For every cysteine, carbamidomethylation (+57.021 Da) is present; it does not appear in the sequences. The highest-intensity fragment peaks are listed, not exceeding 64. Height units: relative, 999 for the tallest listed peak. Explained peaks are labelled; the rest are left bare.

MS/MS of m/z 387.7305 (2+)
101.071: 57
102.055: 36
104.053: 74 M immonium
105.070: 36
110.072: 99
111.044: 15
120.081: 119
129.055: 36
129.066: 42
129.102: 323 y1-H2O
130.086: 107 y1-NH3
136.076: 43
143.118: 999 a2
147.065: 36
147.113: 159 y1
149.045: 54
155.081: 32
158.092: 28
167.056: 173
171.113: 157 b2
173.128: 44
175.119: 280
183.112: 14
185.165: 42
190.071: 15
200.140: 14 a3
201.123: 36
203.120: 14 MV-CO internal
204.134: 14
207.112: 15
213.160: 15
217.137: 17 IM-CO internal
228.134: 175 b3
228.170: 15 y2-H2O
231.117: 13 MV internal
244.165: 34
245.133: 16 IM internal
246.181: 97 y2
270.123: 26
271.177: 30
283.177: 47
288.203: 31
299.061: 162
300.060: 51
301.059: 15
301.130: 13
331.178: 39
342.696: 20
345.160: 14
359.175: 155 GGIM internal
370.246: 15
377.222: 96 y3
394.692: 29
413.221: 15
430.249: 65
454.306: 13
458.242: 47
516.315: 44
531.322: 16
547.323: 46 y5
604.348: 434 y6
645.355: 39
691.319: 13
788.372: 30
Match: GLGGIMVK, high
PTMs: none
Chemical formula: C34H63N9O9S
Error: -0.6 ppm
Matched intensity: 58%
Bond coverage: 5 of 7
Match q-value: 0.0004
From protein: Metastasis-associated protein MTA2 (MTA2, O94776)
Location: 552-559
Taxon: Homo sapiens
Order not fixed by the main ion series: G1-L2, G4-I5

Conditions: Sample origin: Homo sapiens. Recorded for this sample: strain: U2OS; material: cells. Proteolytic enzyme: trypsin. These spectra were measured on Q Exactive.